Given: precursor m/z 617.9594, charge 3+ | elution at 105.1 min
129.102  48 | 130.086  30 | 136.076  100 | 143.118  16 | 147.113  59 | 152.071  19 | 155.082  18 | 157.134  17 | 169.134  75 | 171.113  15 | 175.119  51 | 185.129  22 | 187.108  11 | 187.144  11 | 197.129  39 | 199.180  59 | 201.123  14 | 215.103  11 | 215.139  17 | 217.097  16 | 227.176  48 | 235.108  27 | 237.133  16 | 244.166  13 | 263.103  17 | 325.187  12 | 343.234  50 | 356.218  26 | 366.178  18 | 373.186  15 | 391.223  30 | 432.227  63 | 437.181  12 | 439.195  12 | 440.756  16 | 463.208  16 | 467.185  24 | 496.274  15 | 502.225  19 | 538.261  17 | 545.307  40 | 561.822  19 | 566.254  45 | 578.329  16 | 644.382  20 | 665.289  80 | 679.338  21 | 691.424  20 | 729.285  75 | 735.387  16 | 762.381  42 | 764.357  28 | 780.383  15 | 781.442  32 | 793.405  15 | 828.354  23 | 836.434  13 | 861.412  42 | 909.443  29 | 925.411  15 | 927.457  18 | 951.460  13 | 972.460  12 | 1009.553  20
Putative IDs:
1. AEEHVLTFPVYEM[Oxidation]DR - 0.99
PTMs: oxidation on M13
Chemical formula: C82H122N20O27S
Bonds covered: 9 of 14
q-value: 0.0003
Source protein: Phosphatidylinositol 3,4,5-trisphosphate 3-phosphatase and dual-specificity protein phosphatase daf-18 (daf-18, G5EE01)
Position in protein: 497-511
Species: Caenorhabditis elegans
Observed mass: 1850.856 Da
Residues whose order the peaks leave open: A1-H4, Y11-E12, M13-D14
Ions assigned:
129.102  48 = unknown | 130.086  30 = unknown | 136.076  100 = Y immonium | 143.118  16 = unknown | 147.113  59 = unknown | 152.071  19 = unknown | 155.082  18 = unknown | 157.134  17 = unknown | 169.134  75 = unknown | 171.113  15 = unknown | 175.119  51 = y1 | 185.129  22 = unknown | 187.108  11 = unknown | 187.144  11 = unknown | 197.129  39 = unknown | 199.180  59 = unknown | 201.123  14 = unknown | 215.103  11 = unknown | 215.139  17 = unknown | 217.097  16 = unknown | 227.176  48 = unknown | 235.108  27 = unknown | 237.133  16 = unknown | 244.166  13 = unknown | 263.103  17 = unknown | 325.187  12 = unknown | 343.234  50 = unknown | 356.218  26 = unknown | 366.178  18 = internal EHV | 373.186  15 = unknown | 391.223  30 = unknown | 432.227  63 = unknown | 437.181  12 = y3 | 439.195  12 = a4 | 440.756  16 = unknown | 463.208  16 = y7++ | 467.185  24 = b4 | 496.274  15 = unknown | 502.225  19 = y4-CH4SO | 538.261  17 = a5 | 545.307  40 = unknown | 561.822  19 = unknown | 566.254  45 = b5 | 578.329  16 = unknown | 644.382  20 = unknown | 665.289  80 = y5-CH4SO | 679.338  21 = b6 | 691.424  20 = unknown | 729.285  75 = y5 | 735.387  16 = unknown | 762.381  42 = b7-H2O | 764.357  28 = y6-CH4SO | 780.383  15 = b7 | 781.442  32 = unknown | 793.405  15 = unknown | 828.354  23 = y6 | 836.434  13 = unknown | 861.412  42 = y7-CH4SO | 909.443  29 = b8-H2O | 925.411  15 = y7 | 927.457  18 = b8 | 951.460  13 = unknown | 972.460  12 = unknown | 1009.553  20 = unknown
Further peaks fit a co-eluting peptide: ILEVHVLPGMK, charge 2, m/z 618.36; its peaks: 147.113 (y1); 227.176 (b2); 356.218 (b3); 432.227 (y4); 545.307 (y5); 644.382 (y6); 781.442 (y7); 1009.553 (y9)

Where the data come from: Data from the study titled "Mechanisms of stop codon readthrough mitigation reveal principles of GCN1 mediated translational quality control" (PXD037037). Species listed for the study: Caenorhabditis elegans and Homo sapiens. Enzyme used for proteolysis: trypsin. Mass spectrometer: Q Exactive HF. Fragmentation method: HCD.